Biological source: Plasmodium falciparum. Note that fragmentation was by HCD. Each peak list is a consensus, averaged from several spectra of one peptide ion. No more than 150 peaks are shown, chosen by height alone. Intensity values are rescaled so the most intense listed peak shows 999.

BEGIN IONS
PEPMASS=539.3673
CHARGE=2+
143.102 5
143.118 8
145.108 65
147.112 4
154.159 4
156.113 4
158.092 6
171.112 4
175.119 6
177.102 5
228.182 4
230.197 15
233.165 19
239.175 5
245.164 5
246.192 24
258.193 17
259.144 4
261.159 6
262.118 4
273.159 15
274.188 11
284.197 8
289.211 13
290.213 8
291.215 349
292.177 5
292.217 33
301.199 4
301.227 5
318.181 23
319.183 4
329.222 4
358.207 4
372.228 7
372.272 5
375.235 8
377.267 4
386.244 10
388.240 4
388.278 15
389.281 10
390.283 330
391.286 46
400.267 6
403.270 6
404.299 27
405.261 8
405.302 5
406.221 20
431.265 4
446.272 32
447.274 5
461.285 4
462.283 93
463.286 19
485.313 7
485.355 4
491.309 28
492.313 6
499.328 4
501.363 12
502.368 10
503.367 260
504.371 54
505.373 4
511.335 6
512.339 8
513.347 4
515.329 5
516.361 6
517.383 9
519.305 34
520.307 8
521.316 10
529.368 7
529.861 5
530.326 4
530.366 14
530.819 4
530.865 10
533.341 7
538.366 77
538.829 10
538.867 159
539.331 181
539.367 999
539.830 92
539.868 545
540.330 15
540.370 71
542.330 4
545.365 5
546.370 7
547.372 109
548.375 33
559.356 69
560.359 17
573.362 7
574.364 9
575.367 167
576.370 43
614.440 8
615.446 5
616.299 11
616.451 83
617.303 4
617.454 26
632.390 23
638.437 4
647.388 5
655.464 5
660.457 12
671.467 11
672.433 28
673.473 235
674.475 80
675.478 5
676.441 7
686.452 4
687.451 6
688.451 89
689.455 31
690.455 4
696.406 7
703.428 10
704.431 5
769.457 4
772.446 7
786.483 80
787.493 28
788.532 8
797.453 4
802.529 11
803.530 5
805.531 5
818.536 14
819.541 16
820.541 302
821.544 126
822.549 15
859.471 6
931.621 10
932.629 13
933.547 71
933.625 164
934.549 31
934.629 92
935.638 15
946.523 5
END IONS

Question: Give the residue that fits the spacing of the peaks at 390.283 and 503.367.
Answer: The peaks are 113.084 apart, matching leucine or isoleucine (L/I) with residue mass 113.084.

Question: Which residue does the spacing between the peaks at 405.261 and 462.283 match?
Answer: The interval measures 57.022 and matches glycine (G), residue mass 57.021.

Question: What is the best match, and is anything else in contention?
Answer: [+144.1021]-LFGLLVK[+144.1021] (firm, 99%)

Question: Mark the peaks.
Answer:
y1: 291.215
y2: 390.283
y3: 503.367
y4: 616.451
y5: 673.473
y6: 820.541
b1: 258.193
b2: 405.261
b3: 462.283
b4: 575.367
b5: 688.451
y1-NH3: 274.188
y2-H2O: 372.272
y3-H2O: 485.355
a1: 230.197
a2: 377.267
a4: 547.372
a5: 660.457
prec-H2O++: 530.366
prec++: 539.367
int. GL-CO: 143.118
int. GL: 171.112
int. GLL: 284.197
int. FGL: 318.181
int. FGLL: 431.265
intact tag: 145.108
y1 isotope: 292.217
int. FGL isotope: 319.183
y2 isotope: 391.286
b3 isotope: 463.286
y3 isotope: 504.371
y3 2nd isotope: 505.373
prec-H2O++ isotope: 530.865
prec++ isotope: 539.868
prec++ 2nd isotope: 540.370
a4 isotope: 548.375
b4 isotope: 576.370
y4 isotope: 617.454
y5 isotope: 674.475
y5 2nd isotope: 675.478
b5 isotope: 689.455
b5 2nd isotope: 690.455
y6 isotope: 821.544
y6 2nd isotope: 822.549

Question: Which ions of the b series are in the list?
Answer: b1, b2, b3, b4 and b5.

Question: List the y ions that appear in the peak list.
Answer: y1, y2, y3, y4, y5 and y6.

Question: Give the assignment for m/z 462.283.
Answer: What appears at m/z 462.283 is b3, namely the first 3 residues (LFG), charge 1+.